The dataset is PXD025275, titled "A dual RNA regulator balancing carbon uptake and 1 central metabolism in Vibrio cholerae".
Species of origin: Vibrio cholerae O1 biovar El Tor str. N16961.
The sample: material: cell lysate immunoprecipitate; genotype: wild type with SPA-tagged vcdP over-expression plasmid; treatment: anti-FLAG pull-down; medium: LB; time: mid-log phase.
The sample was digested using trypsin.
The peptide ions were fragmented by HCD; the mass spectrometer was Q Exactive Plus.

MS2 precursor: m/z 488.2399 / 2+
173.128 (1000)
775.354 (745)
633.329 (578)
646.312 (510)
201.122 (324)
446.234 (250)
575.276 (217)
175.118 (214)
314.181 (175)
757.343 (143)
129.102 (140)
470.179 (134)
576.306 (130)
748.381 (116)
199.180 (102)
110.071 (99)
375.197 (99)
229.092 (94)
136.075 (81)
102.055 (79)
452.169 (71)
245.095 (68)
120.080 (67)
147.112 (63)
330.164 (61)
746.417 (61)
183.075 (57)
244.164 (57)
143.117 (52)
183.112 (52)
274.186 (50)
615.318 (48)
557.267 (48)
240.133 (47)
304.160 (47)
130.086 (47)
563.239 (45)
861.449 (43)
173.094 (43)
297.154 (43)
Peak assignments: Imm-E = 102.055; a2+ = 173.128; y1+ = 175.118; b2-H2O+ = 183.112; b2+ = 201.122; y2+ = 304.160; b3+ = 330.164; y3+ = 375.197; y4+ = 446.234; y5-H2O+ = 557.267; y5+ = 575.276; y6+ = 646.312; y7-H2O+ = 757.343; y7+ = 775.354
Proposed peptides:
1. SLEAEAAER, firm, 99%
PTMs: none
Chemical formula: C39H66N12O17
Monoisotopic mass: 974.4669 Da
Mass error: -1.7 ppm
Share of listed intensity explained: 60%
From protein: Ion-translocating oxidoreductase complex subunit C (rnfC, Q9KT88)
Species: Vibrio cholerae
Observed mass: 974.465 Da
Residues the ladder does not order: S1-L2